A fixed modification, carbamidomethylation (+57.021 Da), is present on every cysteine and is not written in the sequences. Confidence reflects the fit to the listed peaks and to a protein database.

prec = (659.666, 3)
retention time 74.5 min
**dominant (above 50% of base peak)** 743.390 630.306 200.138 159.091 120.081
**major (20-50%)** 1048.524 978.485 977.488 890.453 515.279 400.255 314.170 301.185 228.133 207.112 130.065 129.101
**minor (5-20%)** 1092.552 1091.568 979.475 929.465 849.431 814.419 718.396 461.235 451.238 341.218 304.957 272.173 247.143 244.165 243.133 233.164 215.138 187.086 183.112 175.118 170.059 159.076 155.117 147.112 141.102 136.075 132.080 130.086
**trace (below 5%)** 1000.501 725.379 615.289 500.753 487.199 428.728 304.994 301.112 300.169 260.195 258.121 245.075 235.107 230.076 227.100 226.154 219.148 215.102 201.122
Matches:
* KKEDELWASFLN(deam)DVGPK (very strong, 98%)
Mods: deamidation on N12
Bond coverage: 11 of 16
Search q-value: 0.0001
Protein match: Craniofacial development protein 1 (Cfdp1, O88271)
Protein's organism: Mus musculus
Peak identities: imm. F at 120.081 | b2^2 at 129.101 | y1-NH3 at 130.086 | y1 at 147.112 | internal-AS at 159.076 | imm. W at 159.091 | internal-SF-CO at 207.112 | internal-DV at 215.102 | internal-EL-CO at 215.138 | y2-H2O at 226.154 | internal-SF at 235.107 | internal-EL at 243.133 | y2 at 244.165 | internal-ED at 245.075 | internal-WA at 258.121 | internal-LW-CO at 272.173 | internal-LW at 300.169 | y3 at 301.185 | y4 at 400.255 | internal-EDEL at 487.199 | b8^2 at 500.753 | y5 at 515.279 | b5 at 630.306 | b6-H2O at 725.379 | b6 at 743.390 | y8 at 890.453 | b7 at 929.465 | y9 at 977.488 | y9 M+1 at 978.485 | b8 at 1000.501 | y10 at 1048.524

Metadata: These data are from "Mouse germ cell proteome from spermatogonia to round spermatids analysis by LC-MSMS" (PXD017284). The analysed material came from Mus musculus. Recorded for this sample: material: male germ cells; fraction: fraction 1. Proteolysis: trypsin. MS instrument: Q Exactive HF | fragmentation: HCD.